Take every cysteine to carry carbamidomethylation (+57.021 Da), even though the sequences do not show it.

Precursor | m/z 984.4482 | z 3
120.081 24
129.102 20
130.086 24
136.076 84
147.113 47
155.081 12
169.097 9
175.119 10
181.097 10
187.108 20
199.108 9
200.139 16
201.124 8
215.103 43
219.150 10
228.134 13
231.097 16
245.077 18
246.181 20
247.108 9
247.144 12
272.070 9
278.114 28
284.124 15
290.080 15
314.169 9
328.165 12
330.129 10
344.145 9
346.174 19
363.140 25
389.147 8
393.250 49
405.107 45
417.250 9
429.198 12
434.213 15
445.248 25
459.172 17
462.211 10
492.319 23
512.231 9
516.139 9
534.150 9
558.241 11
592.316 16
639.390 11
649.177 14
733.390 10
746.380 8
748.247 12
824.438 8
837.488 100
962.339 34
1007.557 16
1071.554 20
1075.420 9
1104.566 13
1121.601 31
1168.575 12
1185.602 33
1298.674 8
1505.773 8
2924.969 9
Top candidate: VDVDECEDIATEYNINSM[Oxidation]PTFVFVK [very high]
PTMs: oxidation on M18; Chemical formula: C129H195N29O46S2; Calculated monoisotopic mass: 2950.3252 Da; Matched intensity: 81%; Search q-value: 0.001; Protein match: Thioredoxin (LOC118276635, A0A2H1VFV3); Position in protein: 58-82; Organism: Spodoptera frugiperda
Interpreted peaks: {"147.11": "y1 +K", "246.18": "y2 +V", "393.25": "y3 +F", "492.32": "y4 +V", "639.39": "y5 +F", "837.49": "y7 +PT", "1071.55": "y9 +SM[Oxidation]", "1185.60": "y10 +N", "1298.67": "y11 +I", "215.10": "b2 +VD", "314.17": "b3 +V", "429.20": "b4 +D", "558.24": "b5 +E", "962.34": "b8 +CED", "1075.42": "b9 +I", "129.10": "y1-H2O", "130.09": "y1-NH3", "1007.56": "y9-CH4SO", "1121.60": "y10-CH4SO", "1168.58": "y10-NH3", "187.11": "a2", "181.10": "int. PT-H2O", "199.11": "int. PT", "200.14": "int. NI-CO", "219.15": "int. FV-CO", "228.13": "int. NI", "231.10": "int. TE", "245.08": "int. DE", "247.14": "int. FV", "272.07": "int. EC-H2O", "278.11": "int. YN", "290.08": "int. EC", "328.17": "int. PTF-H2O", "330.13": "int. DVD", "344.15": "int. VDE", "346.17": "int. PTF", "405.11": "int. DEC", "445.25": "int. PTFV", "459.17": "int. DVDE", "534.15": "int. DECE", "592.32": "int. PTFVF", "120.08": "imm(F)", "136.08": "imm(Y)"}

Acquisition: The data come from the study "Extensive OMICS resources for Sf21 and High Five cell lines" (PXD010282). Species in the dataset: Spodoptera frugiperda and Trichoplusia ni. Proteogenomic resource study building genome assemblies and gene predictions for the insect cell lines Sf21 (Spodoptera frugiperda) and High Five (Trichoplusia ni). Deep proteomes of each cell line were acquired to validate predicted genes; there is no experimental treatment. Sample conditions: strain: Sf21; material: cells; extract: tryptic peptides, high pH reversed-phase prefractionated; method: MaxQuant Andromeda peak list, HCD FTMS. Digested with trypsin. Multiply charged fragments may be listed at their singly charged m/z, since the data were charge-deconvoluted.